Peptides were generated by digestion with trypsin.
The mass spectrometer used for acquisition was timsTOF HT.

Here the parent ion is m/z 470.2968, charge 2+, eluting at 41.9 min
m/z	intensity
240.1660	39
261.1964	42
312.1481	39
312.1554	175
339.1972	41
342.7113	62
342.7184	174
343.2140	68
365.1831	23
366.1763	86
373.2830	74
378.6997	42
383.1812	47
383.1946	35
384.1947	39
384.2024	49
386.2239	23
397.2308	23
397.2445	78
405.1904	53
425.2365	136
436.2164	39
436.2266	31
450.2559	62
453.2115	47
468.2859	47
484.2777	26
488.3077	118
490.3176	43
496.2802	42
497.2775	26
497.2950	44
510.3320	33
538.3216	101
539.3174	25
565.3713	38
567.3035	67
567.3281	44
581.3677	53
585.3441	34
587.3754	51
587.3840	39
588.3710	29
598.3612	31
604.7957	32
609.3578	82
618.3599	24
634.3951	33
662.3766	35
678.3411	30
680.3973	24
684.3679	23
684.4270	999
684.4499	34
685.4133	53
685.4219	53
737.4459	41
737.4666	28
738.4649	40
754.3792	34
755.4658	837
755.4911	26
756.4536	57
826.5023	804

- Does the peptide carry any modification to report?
  No, there is none to report.

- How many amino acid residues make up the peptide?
  9 residues.

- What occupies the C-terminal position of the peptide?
  Lysine, written K.

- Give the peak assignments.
  y3 +IIK 373.28
y4 +D 488.31
y5 +V 587.38
y6 +P 684.43
y6(2+) 342.72
y7 +A 755.47
y8 +A 826.50
b7 680.40
int(PVD) 312.16
int(APVD) 383.19
int(PVDI) 425.24
int(PVDII) 538.32

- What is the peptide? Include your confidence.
  IAAPVDIIK
Confidence: almost certain